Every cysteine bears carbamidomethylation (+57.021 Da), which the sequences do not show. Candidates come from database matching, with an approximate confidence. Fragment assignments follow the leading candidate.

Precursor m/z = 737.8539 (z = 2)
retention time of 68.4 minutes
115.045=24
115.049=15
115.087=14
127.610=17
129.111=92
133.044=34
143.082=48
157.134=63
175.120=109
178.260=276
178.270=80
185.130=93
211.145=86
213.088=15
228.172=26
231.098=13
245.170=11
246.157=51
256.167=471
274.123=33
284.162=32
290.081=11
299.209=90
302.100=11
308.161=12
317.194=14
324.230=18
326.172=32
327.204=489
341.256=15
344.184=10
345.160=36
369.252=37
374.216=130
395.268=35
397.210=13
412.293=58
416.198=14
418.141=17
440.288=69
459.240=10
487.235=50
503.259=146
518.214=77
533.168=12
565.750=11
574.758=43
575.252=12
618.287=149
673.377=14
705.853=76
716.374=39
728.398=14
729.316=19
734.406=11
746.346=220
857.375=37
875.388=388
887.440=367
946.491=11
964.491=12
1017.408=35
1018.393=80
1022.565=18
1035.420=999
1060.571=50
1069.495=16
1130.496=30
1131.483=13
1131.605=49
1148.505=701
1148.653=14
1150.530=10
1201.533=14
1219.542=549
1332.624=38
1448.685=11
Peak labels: a2 (115.087) | C(cam) immonium (133.044) | b2 (143.082) | int(AI-CO) (157.134) | y1 (175.120) | int(AI) (185.130) | a3 (228.172) | y2 (246.157) | b3 (256.167) | int(LC) (274.123) | int(CE) (290.081) | a4 (299.209) | int(DEG) (302.100) | y3 (317.194) | b4 (327.204) | int(ALC) (345.160) | int(AIAL) (369.252) | y4 (374.216) | a5 (412.293) | int(CEQ) (418.141) | b5 (440.288) | y5 (503.259) | y9 2+ (518.214) | int(CEQD) (533.168) | y10-H2O 2+ (565.750) | y10 2+ (574.758) | y6 (618.287) | y7-NH3 (729.316) | y7 (746.346) | y8-H2O (857.375) | y8 (875.388) | y9-H2O (1017.408) | y9-NH3 (1018.393) | y9 (1035.420) | y10-H2O (1130.496) | y10-NH3 (1131.483) | y10 (1148.505) | y11-H2O (1201.533) | y11 (1219.542) | y12 (1332.624)
Peptide: AAIALCEQDEGAAR - near certain, 99%
PTMs: only the fixed ones; Molecular formula: C59H99N19O23S; Theoretical neutral mass: 1473.6882 Da; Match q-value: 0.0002; Source protein: Acyl-CoA dehydrogenase protein (aidB, Q2K9P4); Residues: 478-491; Observed mass: 1473.693 Da

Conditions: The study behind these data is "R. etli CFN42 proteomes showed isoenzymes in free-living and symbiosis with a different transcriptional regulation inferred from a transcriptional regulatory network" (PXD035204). Species sampled: Rhizobium etli CFN 42. Experimental condition: strain: CFN42; material: bacteroids from root nodules; setting: symbiosis with Phaseolus vulgaris; time: 18 days post-inoculation. The proteins were cleaved with trypsin. Instrument: LTQ, HCD.